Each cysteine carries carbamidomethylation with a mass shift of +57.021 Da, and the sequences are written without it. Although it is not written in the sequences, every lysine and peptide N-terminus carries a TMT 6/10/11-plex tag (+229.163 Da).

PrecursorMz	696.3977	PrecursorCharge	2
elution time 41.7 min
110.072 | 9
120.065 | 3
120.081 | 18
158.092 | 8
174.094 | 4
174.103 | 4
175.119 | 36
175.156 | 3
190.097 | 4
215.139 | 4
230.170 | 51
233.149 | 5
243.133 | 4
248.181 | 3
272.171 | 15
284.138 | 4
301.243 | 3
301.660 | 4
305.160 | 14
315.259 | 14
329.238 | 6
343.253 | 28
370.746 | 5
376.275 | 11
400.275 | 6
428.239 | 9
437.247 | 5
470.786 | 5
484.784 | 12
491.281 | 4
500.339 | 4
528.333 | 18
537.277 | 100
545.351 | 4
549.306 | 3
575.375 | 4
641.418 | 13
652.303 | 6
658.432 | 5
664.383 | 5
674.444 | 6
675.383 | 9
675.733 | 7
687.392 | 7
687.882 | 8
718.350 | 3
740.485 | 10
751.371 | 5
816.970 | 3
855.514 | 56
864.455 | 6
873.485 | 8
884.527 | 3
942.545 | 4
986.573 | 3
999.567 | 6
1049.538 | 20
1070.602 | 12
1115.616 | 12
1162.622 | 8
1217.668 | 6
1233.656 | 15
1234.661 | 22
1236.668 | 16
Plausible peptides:
#1 LGQLVDSGAFR (confidence 99%)
Modifications: only the fixed ones; Elemental formula: C59[13C]4H103N16[15N]O18; Calculated monoisotopic mass: 1390.7772 Da; Precursor error: +2.7 ppm; Bonds covered: 10 of 10; Protein's organism: Oceanidesulfovibrio marinus; Precursor neutral mass: 1390.781 Da
Peak assignments:
110.072 | 9 [unknown]
120.065 | 3 [unknown]
120.081 | 18 [imm(F)]
158.092 | 8 [y1-NH3]
174.094 | 4 [unknown]
174.103 | 4 [unknown]
175.119 | 36 [y1]
175.156 | 3 [unknown]
190.097 | 4 [unknown]
215.139 | 4 [unknown]
230.170 | 51 [intact tag]
233.149 | 5 [unknown]
243.133 | 4 [unknown]
248.181 | 3 [unknown]
272.171 | 15 [unknown]
284.138 | 4 [unknown]
301.243 | 3 [unknown]
301.660 | 4 [unknown]
305.160 | 14 [y2-NH3]
315.259 | 14 [a1]
329.238 | 6 [unknown]
343.253 | 28 [b1]
370.746 | 5 [unknown]
376.275 | 11 [unknown]
400.275 | 6 [b2]
428.239 | 9 [unknown]
437.247 | 5 [unknown]
470.786 | 5 [unknown]
484.784 | 12 [unknown]
491.281 | 4 [unknown]
500.339 | 4 [a3]
528.333 | 18 [b3]
537.277 | 100 [y5]
545.351 | 4 [unknown]
549.306 | 3 [unknown]
575.375 | 4 [unknown]
641.418 | 13 [b4]
652.303 | 6 [y6]
658.432 | 5 [unknown]
664.383 | 5 [unknown]
674.444 | 6 [unknown]
675.383 | 9 [unknown]
675.733 | 7 [unknown]
687.392 | 7 [precursor-H2O++]
687.882 | 8 [precursor-NH3++]
718.350 | 3 [unknown]
740.485 | 10 [b5]
751.371 | 5 [y7]
816.970 | 3 [unknown]
855.514 | 56 [b6]
864.455 | 6 [y8]
873.485 | 8 [unknown]
884.527 | 3 [unknown]
942.545 | 4 [b7]
986.573 | 3 [unknown]
999.567 | 6 [b8]
1049.538 | 20 [y10]
1070.602 | 12 [b9]
1115.616 | 12 [unknown]
1162.622 | 8 [unknown]
1217.668 | 6 [b10]
1233.656 | 15 [unknown]
1234.661 | 22 [unknown]
1236.668 | 16 [unknown]

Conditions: Sample from Oceanidesulfovibrio marinus. Sample conditions: run type: fraction series; strain: CS1; material: cells. Proteolytic enzyme: trypsin. Mass spectrometer: Q Exactive Plus. Fragmentation method: HCD.